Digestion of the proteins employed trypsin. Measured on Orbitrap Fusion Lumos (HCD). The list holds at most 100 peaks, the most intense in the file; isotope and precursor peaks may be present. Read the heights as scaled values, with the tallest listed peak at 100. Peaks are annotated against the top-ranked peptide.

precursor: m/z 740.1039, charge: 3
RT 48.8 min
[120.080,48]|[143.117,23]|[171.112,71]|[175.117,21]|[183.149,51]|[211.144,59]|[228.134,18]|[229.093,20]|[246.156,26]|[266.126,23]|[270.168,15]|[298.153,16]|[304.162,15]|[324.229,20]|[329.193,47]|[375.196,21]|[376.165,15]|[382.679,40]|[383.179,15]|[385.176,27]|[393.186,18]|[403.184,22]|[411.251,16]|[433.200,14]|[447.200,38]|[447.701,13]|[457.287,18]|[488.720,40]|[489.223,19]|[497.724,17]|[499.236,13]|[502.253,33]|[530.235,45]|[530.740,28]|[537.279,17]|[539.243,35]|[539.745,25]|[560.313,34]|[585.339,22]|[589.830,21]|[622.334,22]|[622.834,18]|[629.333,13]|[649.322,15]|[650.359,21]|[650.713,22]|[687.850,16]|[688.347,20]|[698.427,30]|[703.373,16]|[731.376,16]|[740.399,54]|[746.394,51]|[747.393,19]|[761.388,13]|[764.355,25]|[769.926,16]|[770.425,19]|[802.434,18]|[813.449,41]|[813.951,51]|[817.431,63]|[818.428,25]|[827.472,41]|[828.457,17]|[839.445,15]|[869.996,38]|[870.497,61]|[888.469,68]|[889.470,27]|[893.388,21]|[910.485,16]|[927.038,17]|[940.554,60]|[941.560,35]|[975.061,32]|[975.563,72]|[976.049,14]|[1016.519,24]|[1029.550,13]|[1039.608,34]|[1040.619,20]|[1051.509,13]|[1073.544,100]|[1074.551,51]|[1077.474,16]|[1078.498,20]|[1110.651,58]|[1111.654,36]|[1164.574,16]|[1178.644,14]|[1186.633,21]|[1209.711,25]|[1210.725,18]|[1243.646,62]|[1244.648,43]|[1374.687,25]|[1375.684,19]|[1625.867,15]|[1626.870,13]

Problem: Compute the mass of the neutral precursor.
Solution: With 1.00728 as the proton mass, (m/z − 1.00728) × 3 = 2217.290 Da.

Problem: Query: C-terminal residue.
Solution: The residue is arginine (R).

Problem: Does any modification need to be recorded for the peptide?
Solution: None.

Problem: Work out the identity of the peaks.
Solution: 175.117 y1 | 329.193 y3 | 457.287 y4 | 585.339 y5 | 698.427 y6 | 827.472 y7 | 940.554 y8 | 1039.608 y9 | 1110.651 y10 | 1209.711 y11 | 769.926 y15++ | 1625.867 y16 | 813.449 y16++ | 869.996 y17++ | 975.061 y19++ | 171.112 b2 | 143.117 a2 | 324.229 int PLL | 770.425 y15++ isotope | 813.951 y16++ isotope | 870.497 y17++ isotope | 941.560 y8 isotope | 975.563 y19++ isotope | 1040.619 y9 isotope | 1111.654 y10 isotope | 1210.725 y11 isotope | 1626.870 y16 isotope

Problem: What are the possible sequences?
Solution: VAVPLLSSGGQVAVLELQKPGR 0.99

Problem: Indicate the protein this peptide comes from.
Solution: Coronin-7 (Coro7, Q9D2V7), residues 508 to 529.

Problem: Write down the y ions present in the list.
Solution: y1, y3, y4, y5, y6, y7, y8, y9, y10, y11, y15, y16, y17 and y19.

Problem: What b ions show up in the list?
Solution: b2.

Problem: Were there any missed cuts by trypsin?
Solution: Zero.